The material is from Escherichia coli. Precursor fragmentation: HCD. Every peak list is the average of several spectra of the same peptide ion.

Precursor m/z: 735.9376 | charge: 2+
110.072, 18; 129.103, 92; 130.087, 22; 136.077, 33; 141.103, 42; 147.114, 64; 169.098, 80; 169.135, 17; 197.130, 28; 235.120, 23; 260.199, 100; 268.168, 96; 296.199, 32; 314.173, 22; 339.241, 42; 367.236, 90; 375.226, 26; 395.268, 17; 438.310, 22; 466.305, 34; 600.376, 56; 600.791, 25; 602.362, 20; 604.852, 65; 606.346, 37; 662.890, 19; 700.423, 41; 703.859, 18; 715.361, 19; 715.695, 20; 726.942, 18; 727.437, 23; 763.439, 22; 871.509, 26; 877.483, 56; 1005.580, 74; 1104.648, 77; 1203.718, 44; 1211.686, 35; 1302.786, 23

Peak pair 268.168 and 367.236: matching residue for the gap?
It works out to 99.068, which fits valine (V) (residue mass 99.068).

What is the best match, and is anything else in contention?
APVVVKNYPKDIK, probability 0.99

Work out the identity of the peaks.
129.103 y1-H2O, 130.087 y1-NH3, 136.077 immonium Y, 141.103 a2, 147.114 y1, 169.098 b2, 169.135 int. PV-CO, 197.130 int. PV, 260.199 y2, 268.168 b3, 296.199 int. PVV, 339.241 a4, 367.236 b4, 375.226 y3, 395.268 int. PVVV, 438.310 a5, 466.305 b5, 600.376 y5, 602.362 y10++, 606.346 b11++, 662.890 b12++, 700.423 y12++, 726.942 parent-H2O++, 727.437 parent-H2O++ iso1, 763.439 y6, 871.509 b8, 877.483 y7, 1005.580 y8, 1104.648 y9, 1203.718 y10, 1211.686 b11, 1302.786 y11